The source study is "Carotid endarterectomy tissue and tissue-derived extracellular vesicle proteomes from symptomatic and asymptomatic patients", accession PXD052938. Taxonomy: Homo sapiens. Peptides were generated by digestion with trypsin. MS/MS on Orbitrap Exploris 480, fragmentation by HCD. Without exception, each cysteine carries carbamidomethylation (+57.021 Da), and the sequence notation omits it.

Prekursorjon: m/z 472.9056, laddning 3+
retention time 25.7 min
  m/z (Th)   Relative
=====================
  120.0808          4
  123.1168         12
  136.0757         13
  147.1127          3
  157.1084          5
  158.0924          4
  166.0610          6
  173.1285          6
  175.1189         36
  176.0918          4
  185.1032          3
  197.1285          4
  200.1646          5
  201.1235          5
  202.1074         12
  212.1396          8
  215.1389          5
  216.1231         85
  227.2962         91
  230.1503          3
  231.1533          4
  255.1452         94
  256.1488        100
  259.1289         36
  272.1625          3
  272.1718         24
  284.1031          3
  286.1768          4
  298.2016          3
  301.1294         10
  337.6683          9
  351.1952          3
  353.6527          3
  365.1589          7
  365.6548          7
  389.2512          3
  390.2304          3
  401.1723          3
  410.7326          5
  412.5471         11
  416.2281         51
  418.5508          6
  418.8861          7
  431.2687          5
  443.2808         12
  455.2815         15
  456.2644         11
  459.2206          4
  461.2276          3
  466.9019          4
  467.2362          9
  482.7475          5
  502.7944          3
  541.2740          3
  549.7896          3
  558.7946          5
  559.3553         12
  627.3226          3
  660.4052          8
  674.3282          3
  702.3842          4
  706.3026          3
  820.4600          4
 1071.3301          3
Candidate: YHW(kyn)EHTGLTLR (0.40) / none of these (0.60)
Neutral mass: 1415.695 Da
Peak labels: 175.1189 = y1 | 136.0757 = Y immonium | 559.3553 = y5 | 301.1294 = b2 | 660.4052 = y6 | 418.8861 = y10(3+)+i | 418.5508 = y10(3+) | 157.1084 = y1-H2O | 558.7946 = y9(2+) | 158.0924 = y1-NH3 | 466.9019 = precursor-H2O(3+) | 627.3226 = y10(2+) | 549.7896 = y9-H2O(2+) | 390.2304 = y7-H2O(2+) | 389.2512 = y3